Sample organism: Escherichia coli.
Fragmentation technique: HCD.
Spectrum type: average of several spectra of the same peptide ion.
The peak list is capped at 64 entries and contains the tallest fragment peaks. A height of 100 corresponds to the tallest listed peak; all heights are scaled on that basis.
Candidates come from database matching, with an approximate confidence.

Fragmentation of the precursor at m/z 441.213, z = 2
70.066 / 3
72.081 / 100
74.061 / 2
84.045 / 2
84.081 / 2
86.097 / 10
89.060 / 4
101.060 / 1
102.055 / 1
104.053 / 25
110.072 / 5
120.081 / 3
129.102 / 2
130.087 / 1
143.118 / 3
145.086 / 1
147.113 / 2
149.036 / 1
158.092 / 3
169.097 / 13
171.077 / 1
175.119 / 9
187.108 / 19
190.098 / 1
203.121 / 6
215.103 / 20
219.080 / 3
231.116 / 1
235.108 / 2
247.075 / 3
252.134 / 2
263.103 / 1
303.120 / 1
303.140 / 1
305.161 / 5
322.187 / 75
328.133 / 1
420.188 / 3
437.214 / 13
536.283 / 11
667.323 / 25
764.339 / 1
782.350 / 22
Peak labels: [(175.119, "y1 +R"), (322.187, "y2 +F"), (437.214, "y3 +N(deam)"), (536.283, "y4 +V"), (667.323, "y5 +M"), (782.350, "y6 +D"), (215.103, "b2 +VD"), (158.092, "y1-NH3"), (305.161, "y2-NH3"), (420.188, "y3-NH3"), (764.339, "y6-H2O"), (328.133, "b3-H2O"), (187.108, "a2"), (203.121, "internal-MV-CO"), (219.080, "internal-DM-CO"), (231.116, "internal-MV"), (235.108, "internal-N(deam)F-CO"), (247.075, "internal-DM"), (263.103, "internal-N(deam)F"), (72.081, "imm. V"), (104.053, "imm. M"), (120.081, "imm. F")]
Proposed peptides:
1) VDMVN(deam)FR (prob. 0.99)
Modified residues: deamidation on N5; Chemical formula: C38H60N10O12S; Explained intensity: 85%; Residues the ladder does not order: none